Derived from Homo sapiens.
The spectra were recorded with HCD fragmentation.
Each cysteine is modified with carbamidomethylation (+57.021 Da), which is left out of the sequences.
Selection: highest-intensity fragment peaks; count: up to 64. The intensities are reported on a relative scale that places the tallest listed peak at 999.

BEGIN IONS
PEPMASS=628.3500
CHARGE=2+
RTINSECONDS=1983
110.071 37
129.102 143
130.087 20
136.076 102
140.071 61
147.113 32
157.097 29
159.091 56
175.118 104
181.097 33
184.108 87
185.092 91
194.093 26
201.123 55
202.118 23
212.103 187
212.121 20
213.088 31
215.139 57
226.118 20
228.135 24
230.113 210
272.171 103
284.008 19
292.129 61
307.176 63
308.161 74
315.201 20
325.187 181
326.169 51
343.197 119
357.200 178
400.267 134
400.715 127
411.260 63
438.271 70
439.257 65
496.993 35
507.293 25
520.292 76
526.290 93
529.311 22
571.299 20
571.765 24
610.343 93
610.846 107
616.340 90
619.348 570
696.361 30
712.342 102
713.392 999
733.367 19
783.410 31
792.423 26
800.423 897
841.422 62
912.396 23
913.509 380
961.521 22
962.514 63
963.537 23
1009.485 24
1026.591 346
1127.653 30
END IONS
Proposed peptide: QTLLSPSEKPR [confident]
Intensity explained: 76%
From protein: E3 ubiquitin-protein ligase TRIM41 (TRIM41, Q8WV44)
Organism: Homo sapiens
Neutral mass: 1254.685 Da
Stretches of unproven order: Q1-T2
Assignments: 157.097 = SP-CO internal; 175.118 = y1; 185.092 = SP internal; 201.123 = LS internal; 202.118 = a2; 212.103 = b2-H2O; 213.088 = b2-NH3; 215.139 = TL internal; 230.113 = b2; 272.171 = y2; 315.201 = a3; 325.187 = b3-H2O; 326.169 = b3-NH3; 343.197 = b3; 357.200 = y6²⁺; 400.267 = y3; 400.715 = y7²⁺; 411.260 = LLSP internal; 438.271 = b4-H2O; 439.257 = b4-NH3; 526.290 = b5-NH3; 529.311 = y4; 616.340 = y5; 619.348 = parent-H2O²⁺; 696.361 = y6-NH3; 713.392 = y6; 800.423 = y7; 913.509 = y8; 1026.591 = y9